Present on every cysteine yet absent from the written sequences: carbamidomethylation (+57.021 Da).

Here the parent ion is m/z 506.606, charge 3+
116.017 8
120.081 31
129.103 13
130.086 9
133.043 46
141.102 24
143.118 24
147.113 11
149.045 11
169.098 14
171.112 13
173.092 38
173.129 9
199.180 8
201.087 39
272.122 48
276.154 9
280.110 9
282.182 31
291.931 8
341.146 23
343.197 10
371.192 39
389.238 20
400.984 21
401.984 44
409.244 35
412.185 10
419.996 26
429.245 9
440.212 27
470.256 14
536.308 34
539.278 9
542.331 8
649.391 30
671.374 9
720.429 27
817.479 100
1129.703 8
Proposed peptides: {"AEAVVCAPALFLEK": 0.99}
Formula: C69H112N16O20S
Explained intensity: 74%
Backbone bonds with an ion: 11 of 13
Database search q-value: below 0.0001
Source protein: Triosephosphate isomerase (tpiA, P27876)
Residues: 36-49
Taxon: Bacillus subtilis
Observed mass: 1516.796 Da
Fragment assignments:
  147.113 y1
  276.154 y2
  389.238 y3
  536.308 y4
  649.391 y5
  720.429 y6
  817.479 y7
  409.244 y7^2
  201.087 b2
  272.122 b3
  371.192 b4
  470.256 b5
  129.103 y1-18
  130.086 y1-17
  173.092 a2
  343.197 a4
  141.102 int(AP-28)
  143.118 int(AV-28)
  169.098 int(AP)
  171.112 int(AV)
  282.182 int(PAL)
  542.331 int(PALFL)
  671.374 int(PALFLE)
  120.081 immonium F
  133.043 immonium C(cam)

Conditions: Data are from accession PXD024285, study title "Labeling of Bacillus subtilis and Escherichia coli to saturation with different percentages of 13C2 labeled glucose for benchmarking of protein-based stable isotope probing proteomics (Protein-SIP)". Species in the dataset: Escherichia coli and Bacillus subtilis subsp. subtilis 6051-HGW. Experimental condition: strain: ATCC 6051; material: cells; medium: Bacillus minimal medium with glucose; treatment: glucose-2-13C labeling; dose: 0% 13C2 glucose (natural abundance). Peptides were generated by digestion with trypsin. MS/MS on Q Exactive Plus, fragmentation by HCD.